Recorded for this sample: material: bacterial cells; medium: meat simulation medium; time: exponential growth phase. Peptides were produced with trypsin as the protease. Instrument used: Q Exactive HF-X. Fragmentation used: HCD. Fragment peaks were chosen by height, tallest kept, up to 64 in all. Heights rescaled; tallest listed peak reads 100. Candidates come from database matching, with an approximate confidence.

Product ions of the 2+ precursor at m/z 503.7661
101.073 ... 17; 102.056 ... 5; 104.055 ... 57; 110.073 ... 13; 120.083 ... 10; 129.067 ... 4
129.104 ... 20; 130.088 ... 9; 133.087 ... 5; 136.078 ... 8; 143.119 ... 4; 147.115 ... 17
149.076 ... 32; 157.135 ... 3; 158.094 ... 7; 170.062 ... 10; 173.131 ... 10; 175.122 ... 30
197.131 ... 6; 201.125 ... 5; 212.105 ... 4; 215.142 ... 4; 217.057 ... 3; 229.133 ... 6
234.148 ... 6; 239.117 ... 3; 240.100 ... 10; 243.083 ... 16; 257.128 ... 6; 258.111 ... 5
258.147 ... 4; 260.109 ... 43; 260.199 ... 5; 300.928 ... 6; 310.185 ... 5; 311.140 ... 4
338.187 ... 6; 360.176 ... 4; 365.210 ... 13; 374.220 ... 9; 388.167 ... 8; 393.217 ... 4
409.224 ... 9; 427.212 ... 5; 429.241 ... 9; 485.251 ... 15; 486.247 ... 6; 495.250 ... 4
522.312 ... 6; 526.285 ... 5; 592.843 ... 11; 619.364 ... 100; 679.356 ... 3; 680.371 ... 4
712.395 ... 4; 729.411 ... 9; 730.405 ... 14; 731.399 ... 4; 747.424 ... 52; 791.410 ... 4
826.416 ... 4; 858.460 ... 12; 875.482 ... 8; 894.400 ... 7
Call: MQQPLAYR
Chance of being right: 0.99
Modifications: none
Chemical formula: C44H71N13O12S
Calculated monoisotopic mass: 1005.5066 Da
Matched intensity: 57%
Bond coverage: 7 of 7
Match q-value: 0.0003
Observed mass: 1005.518 Da
Fragment matches: immonium Q at 101.073; immonium M at 104.055; immonium Y at 136.078; y(1)-NH3 at 158.094; y(1) at 175.122; int(QQ-CO) at 229.133; b(2)-NH3 at 243.083; int(QQ) at 257.128; b(2) at 260.109; y(5)²⁺ at 310.185; y(2) at 338.187; a(3) at 360.176; y(6)²⁺ at 374.220; b(3) at 388.167; y(3) at 409.224; parent-NH3²⁺ at 495.250; y(4) at 522.312; y(5) at 619.364; y(6)-NH3 at 730.405; y(6) at 747.424; y(7)-NH3 at 858.460; y(7) at 875.482